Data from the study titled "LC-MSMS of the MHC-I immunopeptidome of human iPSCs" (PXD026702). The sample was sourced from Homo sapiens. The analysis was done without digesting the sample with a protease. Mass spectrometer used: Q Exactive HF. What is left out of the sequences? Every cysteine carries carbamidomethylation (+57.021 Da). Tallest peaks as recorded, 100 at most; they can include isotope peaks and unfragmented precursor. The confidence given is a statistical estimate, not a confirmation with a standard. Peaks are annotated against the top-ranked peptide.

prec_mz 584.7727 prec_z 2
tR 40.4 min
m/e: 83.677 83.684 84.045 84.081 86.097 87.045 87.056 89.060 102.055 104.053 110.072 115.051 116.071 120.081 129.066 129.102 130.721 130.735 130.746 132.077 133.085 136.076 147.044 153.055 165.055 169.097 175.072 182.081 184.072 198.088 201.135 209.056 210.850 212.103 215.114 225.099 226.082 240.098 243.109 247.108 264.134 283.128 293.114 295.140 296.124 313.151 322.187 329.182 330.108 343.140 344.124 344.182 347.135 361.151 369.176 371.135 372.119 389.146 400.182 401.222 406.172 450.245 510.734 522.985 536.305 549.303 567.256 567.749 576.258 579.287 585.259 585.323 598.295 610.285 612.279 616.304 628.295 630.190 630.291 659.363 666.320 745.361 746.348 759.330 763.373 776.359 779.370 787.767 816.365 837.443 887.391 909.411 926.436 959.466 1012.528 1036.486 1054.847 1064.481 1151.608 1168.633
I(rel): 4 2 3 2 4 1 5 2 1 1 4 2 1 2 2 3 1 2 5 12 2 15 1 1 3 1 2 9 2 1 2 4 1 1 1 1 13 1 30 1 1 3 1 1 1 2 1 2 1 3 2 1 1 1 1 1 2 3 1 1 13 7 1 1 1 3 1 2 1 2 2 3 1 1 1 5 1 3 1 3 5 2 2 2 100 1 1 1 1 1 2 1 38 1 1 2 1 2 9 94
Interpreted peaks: y2 +RF = 322.187; y3 +Q = 450.245; y4 +E = 579.287; y5 +S = 666.320; y6 +P = 763.373; y7 +Y = 926.436; b2 +NQ = 243.109; b3 +Y = 406.172; y6-H2O = 745.361; y6-NH3 = 746.348; y7-NH3 = 909.411; y8-H2O = 1036.486; b2-H2O = 225.099; b2-NH3 = 226.082; b3-NH3 = 389.146; a1 = 87.056; a2 = 215.114; p-NH3++ = 576.258; int PSEQR = 598.295; immonium E-H2O = 84.045; immonium E = 102.055; immonium F = 120.081; immonium Y = 136.076
Likeliest peptide: NQYPSEQRF (99%)
Formula: C51H73N15O17; Theoretical neutral mass: 1167.5309 Da; Error: -0.0 ppm; Bonds covered: 6 of 8; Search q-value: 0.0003; Residues the ladder does not order: N1-Q2, R8-F9